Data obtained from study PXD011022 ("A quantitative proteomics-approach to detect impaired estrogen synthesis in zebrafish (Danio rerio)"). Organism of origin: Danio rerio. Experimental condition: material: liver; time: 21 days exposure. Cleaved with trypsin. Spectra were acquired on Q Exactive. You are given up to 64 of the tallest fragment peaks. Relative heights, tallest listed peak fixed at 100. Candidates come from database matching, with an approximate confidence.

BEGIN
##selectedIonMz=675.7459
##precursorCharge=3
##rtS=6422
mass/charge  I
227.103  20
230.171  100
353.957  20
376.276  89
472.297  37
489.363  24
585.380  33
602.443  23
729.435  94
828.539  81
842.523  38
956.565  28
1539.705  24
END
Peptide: [+229.1629]-EIISGLNQLPELIK[+229.1629] 99%
Elemental formula: C87[13C]8H163N19[15N]2O26
Matched intensity: 93%
Cleavages seen: 9 of 13
Taxon: Danio rerio
Precursor neutral mass: 2024.216 Da
Residues the ladder does not order: E1-I2, S4-G5, Q8-L9, P10-E11
Peak assignments:
ion	m/z
internal PE	227.103
whole tag	230.171
y1	376.276
b2	472.297
y2	489.363
b3	585.380
y3	602.443
b5	729.435
y5	828.539
b6	842.523
b7	956.565